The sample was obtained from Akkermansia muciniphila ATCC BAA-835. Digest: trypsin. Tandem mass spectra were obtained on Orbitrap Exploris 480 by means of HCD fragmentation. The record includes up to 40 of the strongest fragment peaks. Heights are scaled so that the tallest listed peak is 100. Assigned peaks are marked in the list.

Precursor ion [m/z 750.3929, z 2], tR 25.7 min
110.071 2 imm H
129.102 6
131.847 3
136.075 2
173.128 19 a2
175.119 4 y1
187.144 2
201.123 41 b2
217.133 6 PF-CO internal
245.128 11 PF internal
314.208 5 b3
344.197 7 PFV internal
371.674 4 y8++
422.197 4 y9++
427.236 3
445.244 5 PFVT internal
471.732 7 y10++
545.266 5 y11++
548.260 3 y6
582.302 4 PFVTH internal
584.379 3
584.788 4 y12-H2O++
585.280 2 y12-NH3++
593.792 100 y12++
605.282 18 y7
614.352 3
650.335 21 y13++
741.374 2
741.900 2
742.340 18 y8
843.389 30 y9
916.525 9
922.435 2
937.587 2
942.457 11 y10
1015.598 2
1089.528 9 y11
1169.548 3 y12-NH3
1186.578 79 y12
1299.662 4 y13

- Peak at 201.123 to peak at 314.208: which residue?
  The difference is 113.085, which corresponds to leucine or isoleucine (L/I), residue mass 113.084.

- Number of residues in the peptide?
  15 residues long.

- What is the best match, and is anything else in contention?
  TVIPFVTHGGGGMAR (firm, 99%)

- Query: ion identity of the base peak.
  That peak, m/z 593.792, is y12++: the last 12 residues (PFVTHGGGGMAR), charge 2+.